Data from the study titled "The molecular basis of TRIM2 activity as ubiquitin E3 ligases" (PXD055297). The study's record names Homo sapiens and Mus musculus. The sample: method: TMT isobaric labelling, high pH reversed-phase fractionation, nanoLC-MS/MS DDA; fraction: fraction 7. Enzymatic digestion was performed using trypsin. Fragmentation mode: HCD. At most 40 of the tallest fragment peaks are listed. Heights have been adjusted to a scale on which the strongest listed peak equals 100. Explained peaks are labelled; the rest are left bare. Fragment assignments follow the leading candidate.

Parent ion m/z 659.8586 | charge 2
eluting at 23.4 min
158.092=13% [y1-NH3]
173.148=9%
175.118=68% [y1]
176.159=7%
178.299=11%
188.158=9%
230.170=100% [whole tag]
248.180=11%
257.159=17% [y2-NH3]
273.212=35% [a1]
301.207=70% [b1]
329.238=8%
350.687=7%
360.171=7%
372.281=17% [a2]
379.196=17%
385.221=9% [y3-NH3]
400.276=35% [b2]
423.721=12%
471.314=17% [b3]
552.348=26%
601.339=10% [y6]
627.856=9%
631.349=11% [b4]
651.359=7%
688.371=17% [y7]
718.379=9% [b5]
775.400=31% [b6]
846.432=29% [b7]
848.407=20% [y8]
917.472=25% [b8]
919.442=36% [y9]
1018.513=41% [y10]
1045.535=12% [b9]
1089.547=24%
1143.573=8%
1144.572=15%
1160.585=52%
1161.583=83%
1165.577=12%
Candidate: [TMT6plex]-AVAC[Carbamidomethyl]SGAAQVR
Estimated confidence: 99%
Could also be: -
Mods: a TMT 6/10/11-plex tag on the N-terminus and carbamidomethylation on C4; Molecular formula: C51[13C]4H96N17[15N]O17S; Theoretical neutral mass: 1317.7026 Da; Mass error: +0.0 ppm; Intensity explained: 65%; Bond coverage: 10 of 10; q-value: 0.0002; Measured neutral mass: 1317.703 Da; Residues the ladder does not order: none